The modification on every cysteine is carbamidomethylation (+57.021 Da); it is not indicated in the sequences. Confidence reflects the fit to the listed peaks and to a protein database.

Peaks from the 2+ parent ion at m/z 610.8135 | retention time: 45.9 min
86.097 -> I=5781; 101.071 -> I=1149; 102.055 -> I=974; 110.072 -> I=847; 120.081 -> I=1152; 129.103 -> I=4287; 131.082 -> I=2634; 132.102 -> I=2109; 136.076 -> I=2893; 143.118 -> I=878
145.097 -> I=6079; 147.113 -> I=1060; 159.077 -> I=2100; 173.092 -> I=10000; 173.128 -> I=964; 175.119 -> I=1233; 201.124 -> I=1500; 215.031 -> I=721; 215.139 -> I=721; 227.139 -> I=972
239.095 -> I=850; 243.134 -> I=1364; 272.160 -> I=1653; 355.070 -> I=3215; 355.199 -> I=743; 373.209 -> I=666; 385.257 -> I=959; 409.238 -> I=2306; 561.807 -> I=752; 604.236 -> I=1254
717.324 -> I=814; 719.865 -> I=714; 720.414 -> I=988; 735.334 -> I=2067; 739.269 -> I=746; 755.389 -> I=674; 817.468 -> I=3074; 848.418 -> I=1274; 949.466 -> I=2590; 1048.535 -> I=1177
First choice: TAVTIK[+14.0157]DCGEL (99%)
Modifications: methylation on K6; Formula: C51H89N13O19S; Matched intensity: 53%; Backbone bonds with an ion: 5 of 10; Protein: Peptidyl-prolyl cis-trans isomerase (Esi_0107_0076, D7FHE4); Residues: 170-180; Measured neutral mass: 1219.612 Da
Identified fragments:
86.097: imm L/I
102.055: imm E
132.102: y1
145.097: a2
173.092: b2
173.128: int(VT-28)
201.124: int(VT)
215.139: int(TI)
243.134: y2-18
272.160: b3
355.199: b4-18
373.209: b4
717.324: y6-18
735.334: y6
848.418: y7
949.466: y8
1048.535: y9

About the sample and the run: Organism(s): Ectocarpus siliculosus. Sample details: strain: Ec32; material: histones from isolated nuclei; extract: acid-extracted histones, SDS-PAGE gel band, protease digest. Cleavage enzyme: trypsin. Mass spectrometer Q Exactive HF-X, fragmentation HCD.